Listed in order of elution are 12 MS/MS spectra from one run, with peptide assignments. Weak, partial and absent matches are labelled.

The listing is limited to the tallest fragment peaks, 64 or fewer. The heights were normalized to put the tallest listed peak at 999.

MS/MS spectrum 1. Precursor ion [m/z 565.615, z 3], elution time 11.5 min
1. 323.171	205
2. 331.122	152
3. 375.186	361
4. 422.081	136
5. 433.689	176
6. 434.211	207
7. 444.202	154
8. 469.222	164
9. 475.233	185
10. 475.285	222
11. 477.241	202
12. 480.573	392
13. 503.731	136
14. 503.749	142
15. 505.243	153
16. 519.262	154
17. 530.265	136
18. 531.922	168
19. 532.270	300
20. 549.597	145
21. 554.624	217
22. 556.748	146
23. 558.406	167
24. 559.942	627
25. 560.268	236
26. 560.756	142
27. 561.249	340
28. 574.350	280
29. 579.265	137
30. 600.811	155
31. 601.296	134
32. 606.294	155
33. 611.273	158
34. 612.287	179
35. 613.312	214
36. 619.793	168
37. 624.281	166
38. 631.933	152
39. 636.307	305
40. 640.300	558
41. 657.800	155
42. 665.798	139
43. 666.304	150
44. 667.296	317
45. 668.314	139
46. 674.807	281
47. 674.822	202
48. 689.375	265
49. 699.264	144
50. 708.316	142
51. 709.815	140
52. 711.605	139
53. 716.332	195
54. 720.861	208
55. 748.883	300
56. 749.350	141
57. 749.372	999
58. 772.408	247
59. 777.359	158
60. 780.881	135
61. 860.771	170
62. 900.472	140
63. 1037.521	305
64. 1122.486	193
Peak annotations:
475.285	y4+
574.350	y5+ +V
689.375	y6+ +D
772.408	y7+ +T(-h2o)
900.472	y8+ +Q
1037.521	y9+ +H
519.262	y9++
600.811	y10++ +Y
636.307	y11++ +A
480.573	y13+++ +PA
748.883	y14++ +G
503.749	b10++
561.249	b11++ +D
674.822	b13++ +VQ
477.241	b6-H2O+
640.300	b7-H2O+
777.359	b8-H2O+
665.798	b13-H2O++
666.304	b13-NH3++
559.942	p-NH3+++
323.171	PGPA internal
668.314	PAAYHQ internal
ID: TPGPAAYHQT(-h2o)DVQVTK (highly likely)
Explained intensity: 40% | Measured neutral mass: 1693.823 Da

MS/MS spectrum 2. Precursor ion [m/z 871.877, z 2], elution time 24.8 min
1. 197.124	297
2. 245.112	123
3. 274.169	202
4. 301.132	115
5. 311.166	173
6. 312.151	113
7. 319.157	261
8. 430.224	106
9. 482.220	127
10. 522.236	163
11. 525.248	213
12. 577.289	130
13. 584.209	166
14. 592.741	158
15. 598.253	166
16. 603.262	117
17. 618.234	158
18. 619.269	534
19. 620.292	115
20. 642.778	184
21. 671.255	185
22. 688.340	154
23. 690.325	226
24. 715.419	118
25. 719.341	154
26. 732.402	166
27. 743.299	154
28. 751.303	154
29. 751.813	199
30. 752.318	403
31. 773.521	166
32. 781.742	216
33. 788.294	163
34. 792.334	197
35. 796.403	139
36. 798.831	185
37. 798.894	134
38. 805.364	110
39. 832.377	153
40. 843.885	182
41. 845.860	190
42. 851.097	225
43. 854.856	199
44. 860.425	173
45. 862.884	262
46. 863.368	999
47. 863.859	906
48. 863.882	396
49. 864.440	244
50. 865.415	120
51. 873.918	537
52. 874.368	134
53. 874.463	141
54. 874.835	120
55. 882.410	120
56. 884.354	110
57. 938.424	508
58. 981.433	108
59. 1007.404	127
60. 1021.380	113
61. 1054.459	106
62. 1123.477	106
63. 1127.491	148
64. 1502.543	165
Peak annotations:
319.157	y3+ +GDK
482.220	y4+ +Y
619.269	y5+ +H
938.424	y8+ +GYV
751.303	y13++
798.831	b14++
245.112	y2-NH3+
311.166	b3-H2O+
312.151	b3-NH3+
788.294	b7-NH3+
1007.404	b9-H2O+
862.884	p-H2O++
863.368	p-NH3++
ID: QLSMTEDGYVHYGDK (highly likely)
Explained intensity: 28% | Measured neutral mass: 1741.739 Da

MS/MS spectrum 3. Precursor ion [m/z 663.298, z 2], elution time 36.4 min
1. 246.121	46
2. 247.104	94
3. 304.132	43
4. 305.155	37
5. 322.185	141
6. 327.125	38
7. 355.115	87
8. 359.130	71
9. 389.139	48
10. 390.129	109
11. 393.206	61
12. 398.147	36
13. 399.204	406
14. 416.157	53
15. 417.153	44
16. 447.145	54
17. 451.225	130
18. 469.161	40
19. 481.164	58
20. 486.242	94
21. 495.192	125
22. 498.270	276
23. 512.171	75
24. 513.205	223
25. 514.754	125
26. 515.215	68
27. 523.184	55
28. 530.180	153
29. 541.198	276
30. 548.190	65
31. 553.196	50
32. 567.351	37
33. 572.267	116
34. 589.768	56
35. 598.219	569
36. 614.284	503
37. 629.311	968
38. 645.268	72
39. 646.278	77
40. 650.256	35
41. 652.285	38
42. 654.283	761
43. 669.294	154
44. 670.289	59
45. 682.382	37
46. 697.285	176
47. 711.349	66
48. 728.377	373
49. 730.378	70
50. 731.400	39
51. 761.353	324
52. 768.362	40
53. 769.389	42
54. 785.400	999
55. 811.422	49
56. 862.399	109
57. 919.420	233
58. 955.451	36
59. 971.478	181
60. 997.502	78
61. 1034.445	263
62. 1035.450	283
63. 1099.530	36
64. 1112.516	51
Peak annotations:
322.185	y2+ +FR
451.225	y3+ +E
614.284	y4+ +Y
761.353	y5+ +F
862.399	y6+ +T
919.420	y7+ +G
1034.445	y8+ +N(deam)
305.155	y2-NH3+
389.139	b3-H2O+
390.129	b3-NH3+
447.145	b4-NH3+
548.190	b5-NH3+
654.283	p-H2O++
1035.450	y8+ iso1
ID: QYN(deam)GTFYEFR (highly likely)
Explained intensity: 30% | Measured neutral mass: 1324.581 Da

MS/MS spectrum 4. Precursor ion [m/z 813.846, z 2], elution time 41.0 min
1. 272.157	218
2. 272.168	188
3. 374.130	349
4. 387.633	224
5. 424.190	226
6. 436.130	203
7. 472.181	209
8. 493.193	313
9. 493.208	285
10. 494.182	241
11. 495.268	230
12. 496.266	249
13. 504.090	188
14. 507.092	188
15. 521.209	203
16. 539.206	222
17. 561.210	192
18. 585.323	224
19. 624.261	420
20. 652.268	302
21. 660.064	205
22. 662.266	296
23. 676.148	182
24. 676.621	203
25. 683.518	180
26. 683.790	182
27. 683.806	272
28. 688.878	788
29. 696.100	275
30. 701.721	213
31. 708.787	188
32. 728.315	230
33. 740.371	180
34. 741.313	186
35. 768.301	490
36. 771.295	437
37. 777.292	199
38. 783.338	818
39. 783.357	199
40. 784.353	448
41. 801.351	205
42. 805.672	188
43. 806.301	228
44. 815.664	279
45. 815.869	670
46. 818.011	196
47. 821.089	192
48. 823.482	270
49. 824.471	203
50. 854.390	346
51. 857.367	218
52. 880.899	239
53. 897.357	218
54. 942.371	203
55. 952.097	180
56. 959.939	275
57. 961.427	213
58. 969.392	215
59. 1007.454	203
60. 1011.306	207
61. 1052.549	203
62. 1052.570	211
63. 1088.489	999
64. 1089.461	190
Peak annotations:
272.168	y2+ +PR
495.268	y5+ +PGS(-h2o)
783.357	y8+ +GC(cam)A
854.390	y9+ +A
1088.489	y11+ +FS
539.206	b4+
374.130	b3-H2O+
521.209	b4-H2O+
ID: FDEFFSAGC(cam)APGS(-h2o)PR (less likely)
Measured neutral mass: 1625.677 Da

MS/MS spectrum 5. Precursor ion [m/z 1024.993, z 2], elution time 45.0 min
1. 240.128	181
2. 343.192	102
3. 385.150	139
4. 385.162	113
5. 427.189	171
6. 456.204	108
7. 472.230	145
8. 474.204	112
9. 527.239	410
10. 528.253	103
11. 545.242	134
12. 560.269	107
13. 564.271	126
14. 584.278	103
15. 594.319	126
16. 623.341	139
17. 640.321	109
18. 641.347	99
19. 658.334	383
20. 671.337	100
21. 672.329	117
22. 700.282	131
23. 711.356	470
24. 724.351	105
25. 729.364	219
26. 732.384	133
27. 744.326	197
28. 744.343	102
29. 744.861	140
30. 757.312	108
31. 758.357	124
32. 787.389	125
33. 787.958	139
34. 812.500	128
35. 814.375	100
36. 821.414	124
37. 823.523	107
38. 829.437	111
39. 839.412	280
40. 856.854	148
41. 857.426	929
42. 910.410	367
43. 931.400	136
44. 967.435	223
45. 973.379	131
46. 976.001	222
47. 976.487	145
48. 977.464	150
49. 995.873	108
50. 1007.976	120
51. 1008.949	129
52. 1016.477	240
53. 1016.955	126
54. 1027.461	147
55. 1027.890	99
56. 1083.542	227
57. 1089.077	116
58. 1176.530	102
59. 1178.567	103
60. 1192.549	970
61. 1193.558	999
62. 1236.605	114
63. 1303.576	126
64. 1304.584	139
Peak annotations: -
ID: no reliable match
Measured neutral mass: 2047.971 Da

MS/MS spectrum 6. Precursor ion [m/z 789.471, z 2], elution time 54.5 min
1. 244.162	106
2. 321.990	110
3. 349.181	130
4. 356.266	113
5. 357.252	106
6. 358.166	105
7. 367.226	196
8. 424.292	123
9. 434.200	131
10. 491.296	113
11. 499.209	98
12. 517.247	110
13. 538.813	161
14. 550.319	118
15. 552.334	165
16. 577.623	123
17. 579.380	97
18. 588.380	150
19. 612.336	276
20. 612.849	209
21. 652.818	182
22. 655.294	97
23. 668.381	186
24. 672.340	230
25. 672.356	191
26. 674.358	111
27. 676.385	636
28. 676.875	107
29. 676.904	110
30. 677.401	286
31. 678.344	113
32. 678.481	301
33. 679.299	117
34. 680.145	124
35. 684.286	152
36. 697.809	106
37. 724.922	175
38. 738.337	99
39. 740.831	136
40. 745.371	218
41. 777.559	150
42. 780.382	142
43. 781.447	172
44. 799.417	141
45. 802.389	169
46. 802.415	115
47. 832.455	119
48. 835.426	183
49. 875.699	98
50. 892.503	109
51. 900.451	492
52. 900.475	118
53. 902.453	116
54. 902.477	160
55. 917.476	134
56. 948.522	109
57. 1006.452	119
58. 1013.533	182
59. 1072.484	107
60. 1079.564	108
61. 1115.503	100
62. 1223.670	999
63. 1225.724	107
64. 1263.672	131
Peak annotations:
672.356	y6+
900.475	y8+ +VE
1013.533	y9+ +L
1223.670	y11+ +PL
612.336	y11++
676.385	y12++ +K
678.481	b6+
777.559	b7+ +V
552.334	PLLVE internal
ID: IIKPLLVEPEGLEK (more likely than not) or LIKPLLVEPEGIEK (less likely)
Mass alone cannot separate the I and L versions.
Measured neutral mass: 1576.927 Da

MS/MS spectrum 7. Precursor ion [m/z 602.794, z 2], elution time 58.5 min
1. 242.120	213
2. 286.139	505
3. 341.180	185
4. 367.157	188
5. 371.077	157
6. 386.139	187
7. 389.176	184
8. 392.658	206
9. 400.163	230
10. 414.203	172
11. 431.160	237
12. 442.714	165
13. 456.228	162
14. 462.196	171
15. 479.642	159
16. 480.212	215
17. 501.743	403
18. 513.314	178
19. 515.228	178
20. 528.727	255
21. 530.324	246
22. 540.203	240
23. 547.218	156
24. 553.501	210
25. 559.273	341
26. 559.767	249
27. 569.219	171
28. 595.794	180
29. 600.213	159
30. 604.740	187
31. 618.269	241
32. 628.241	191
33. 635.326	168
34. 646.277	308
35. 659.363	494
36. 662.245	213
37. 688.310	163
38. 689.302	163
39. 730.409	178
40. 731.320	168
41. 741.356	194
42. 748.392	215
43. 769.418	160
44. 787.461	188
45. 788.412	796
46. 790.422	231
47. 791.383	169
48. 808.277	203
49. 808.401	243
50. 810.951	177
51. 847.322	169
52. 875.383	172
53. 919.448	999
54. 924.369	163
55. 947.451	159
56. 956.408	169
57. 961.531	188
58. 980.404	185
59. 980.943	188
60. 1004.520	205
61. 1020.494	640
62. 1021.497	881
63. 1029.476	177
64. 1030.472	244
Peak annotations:
530.324	y5+
659.363	y6+ +E
788.412	y7+ +E
919.448	y8+ +M
1020.494	y9+ +T
559.273	y10++ +P
286.139	b3+ +SPT
501.743	y9-H2O++
ID: SPTMEEGNIVK (almost certain)
Explained intensity: 28% | Measured neutral mass: 1203.573 Da

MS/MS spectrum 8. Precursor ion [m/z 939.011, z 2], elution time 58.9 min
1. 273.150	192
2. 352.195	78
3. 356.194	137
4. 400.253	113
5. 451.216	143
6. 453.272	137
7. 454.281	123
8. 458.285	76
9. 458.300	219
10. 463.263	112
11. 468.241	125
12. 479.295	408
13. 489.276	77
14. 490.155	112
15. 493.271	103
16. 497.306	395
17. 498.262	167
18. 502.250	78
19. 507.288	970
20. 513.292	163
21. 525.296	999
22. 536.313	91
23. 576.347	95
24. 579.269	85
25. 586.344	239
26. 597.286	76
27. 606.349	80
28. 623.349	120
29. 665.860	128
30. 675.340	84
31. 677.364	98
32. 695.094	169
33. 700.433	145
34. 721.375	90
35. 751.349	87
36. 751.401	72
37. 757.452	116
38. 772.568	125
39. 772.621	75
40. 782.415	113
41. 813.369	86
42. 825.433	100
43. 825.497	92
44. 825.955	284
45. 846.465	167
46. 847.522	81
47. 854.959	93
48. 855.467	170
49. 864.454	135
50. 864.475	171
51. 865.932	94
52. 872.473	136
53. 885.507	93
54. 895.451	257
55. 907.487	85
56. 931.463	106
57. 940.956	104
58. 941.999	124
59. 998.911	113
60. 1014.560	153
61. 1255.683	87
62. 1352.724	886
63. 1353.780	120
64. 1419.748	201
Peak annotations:
458.300	y4+
586.344	y5+ +Q
885.507	y8+ +EGL
507.288	y10++ +GA
1255.683	y12+ +EL
1352.724	y13+ +P
525.296	b6+
751.401	b8+ +PE
864.475	b9+ +L
1419.748	b15+
846.465	b9-H2O+
497.306	a6+
468.241	PELGA internal
597.286	PELGAE internal
ID: GLGPTVPELGAEGLQPLTK (about even)
Measured neutral mass: 1876.007 Da

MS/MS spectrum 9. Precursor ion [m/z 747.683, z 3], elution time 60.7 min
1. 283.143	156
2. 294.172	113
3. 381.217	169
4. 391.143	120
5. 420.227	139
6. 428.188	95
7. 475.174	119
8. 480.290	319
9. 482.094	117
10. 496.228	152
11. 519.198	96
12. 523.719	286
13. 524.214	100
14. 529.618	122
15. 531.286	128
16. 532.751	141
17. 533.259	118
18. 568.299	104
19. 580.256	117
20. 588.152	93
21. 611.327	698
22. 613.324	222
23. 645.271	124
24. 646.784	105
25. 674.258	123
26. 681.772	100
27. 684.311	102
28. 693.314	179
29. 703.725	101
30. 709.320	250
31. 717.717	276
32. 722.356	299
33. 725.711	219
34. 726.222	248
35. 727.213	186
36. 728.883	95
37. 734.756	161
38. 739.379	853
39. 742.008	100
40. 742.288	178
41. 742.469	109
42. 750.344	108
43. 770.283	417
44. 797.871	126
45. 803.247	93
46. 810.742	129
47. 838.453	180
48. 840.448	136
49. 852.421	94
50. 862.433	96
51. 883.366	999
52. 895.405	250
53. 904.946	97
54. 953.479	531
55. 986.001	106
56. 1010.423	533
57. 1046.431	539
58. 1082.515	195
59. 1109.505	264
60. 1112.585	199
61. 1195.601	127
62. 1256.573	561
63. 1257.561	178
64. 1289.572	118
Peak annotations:
381.217	y3+ +HPK
480.290	y4+ +V
611.327	y5+ +M
739.379	y6+ +Q
838.453	y7+ +V
953.479	y8+ +D
1082.515	y9+ +E
1195.601	y10+ +L
770.283	b6+
883.366	b7+ +I
1046.431	b8+ +Y
523.719	b8++
580.256	b9++ +L
722.356	y6-NH3+
532.751	y9-H2O++
742.288	a6+
742.008	p-NH3+++
496.228	QMVH internal
ID: C(pyrocam)VFEHNIYLEDVQMVHPK (more likely than not)
Measured neutral mass: 2240.027 Da

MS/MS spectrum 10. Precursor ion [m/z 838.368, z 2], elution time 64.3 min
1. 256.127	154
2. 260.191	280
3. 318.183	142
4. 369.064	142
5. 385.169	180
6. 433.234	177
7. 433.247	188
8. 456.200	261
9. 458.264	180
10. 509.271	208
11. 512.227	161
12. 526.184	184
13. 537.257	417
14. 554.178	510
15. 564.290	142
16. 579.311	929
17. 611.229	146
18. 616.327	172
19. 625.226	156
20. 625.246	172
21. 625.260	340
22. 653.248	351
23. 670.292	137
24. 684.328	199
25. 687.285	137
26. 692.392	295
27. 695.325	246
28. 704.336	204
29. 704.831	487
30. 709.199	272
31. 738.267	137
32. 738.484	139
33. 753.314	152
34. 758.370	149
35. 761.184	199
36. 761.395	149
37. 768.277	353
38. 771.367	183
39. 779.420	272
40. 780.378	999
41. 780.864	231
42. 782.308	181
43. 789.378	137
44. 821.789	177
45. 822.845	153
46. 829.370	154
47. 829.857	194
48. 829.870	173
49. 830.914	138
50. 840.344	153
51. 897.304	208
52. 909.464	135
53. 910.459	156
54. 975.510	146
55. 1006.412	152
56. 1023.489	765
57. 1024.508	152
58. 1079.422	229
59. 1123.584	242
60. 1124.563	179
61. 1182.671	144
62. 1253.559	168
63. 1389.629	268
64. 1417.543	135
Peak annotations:
260.191	y2+ +IK
579.311	y5+ +FGD
692.392	y6+ +L
779.420	y7+ +S
1023.489	y9+ +DE
753.314	y13++
554.178	b5+
653.248	b6+ +V
768.277	b7+ +D
897.304	b8+ +E
704.336	y13-H3PO4++
456.200	b5-H3PO4+
670.292	b7-H3PO4+
1079.422	b10-H2O+
526.184	a5+
789.378	p-H3PO4++
829.370	p-H2O++
829.857	p-NH3++
829.870	p-H2O++ iso1
ID: AVSS(ph)EVDESLFGDIK (highly likely) or AVS(ph)SEVDESLFGDIK (less likely)
Positional isomers that this scan does not fully resolve.
Explained intensity: 38% | Measured neutral mass: 1674.721 Da

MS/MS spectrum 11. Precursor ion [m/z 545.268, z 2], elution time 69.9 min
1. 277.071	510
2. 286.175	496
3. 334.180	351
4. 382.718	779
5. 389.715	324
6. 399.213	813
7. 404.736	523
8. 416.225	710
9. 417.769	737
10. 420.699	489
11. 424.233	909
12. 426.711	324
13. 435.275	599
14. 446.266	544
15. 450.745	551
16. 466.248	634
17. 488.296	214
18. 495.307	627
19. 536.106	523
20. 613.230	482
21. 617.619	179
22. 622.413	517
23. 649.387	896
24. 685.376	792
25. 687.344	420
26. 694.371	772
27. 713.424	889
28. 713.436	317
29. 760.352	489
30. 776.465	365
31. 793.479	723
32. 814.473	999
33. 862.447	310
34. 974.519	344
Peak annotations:
416.225	y3+ +HLF
713.436	y6+ +ALL
814.473	y7+ +T
974.519	y8+ +C(cam)
ID: DC(cam)TALLHLF (more likely than not)
Measured neutral mass: 1088.521 Da

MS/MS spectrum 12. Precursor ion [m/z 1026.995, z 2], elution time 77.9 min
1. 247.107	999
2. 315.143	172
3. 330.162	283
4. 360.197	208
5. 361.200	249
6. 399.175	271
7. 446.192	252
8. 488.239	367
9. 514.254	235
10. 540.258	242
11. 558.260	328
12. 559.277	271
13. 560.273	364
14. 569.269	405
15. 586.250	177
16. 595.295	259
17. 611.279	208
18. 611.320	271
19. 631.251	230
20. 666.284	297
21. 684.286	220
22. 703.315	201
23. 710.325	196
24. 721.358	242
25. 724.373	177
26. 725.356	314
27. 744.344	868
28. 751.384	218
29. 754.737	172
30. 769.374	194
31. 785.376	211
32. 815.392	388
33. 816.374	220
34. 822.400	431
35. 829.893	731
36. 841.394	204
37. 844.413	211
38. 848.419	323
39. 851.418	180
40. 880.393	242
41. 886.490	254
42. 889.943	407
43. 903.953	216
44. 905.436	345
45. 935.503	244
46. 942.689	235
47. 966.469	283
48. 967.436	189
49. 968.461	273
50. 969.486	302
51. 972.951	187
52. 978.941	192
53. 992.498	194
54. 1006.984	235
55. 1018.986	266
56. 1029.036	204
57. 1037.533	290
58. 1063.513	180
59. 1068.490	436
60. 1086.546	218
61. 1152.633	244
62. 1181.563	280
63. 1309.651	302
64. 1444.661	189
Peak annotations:
247.107	y2+ +PM
360.197	y3+ +L
724.373	y6+ +HVQ
1309.651	y12+
848.419	y15++ +SLW
744.344	b6+
815.392	b7+ +A
1086.546	b10+ +GLT
903.953	b16++
540.258	b5-H2O+
330.162	a3+
315.143	WAG internal
ID: LEDSLWAGLTDQHVQLPM (less likely)
Measured neutral mass: 2051.975 Da

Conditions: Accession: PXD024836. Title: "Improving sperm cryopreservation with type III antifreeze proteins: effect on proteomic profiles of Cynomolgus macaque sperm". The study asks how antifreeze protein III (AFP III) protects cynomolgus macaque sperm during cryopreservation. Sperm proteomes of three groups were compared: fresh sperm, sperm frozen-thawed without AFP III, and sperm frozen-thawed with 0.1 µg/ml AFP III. Conditions of this sample: organism: Macaca fascicularis; material: sperm. The enzyme used for digestion was trypsin. Measurements were performed with timsTOF Pro as the instrument.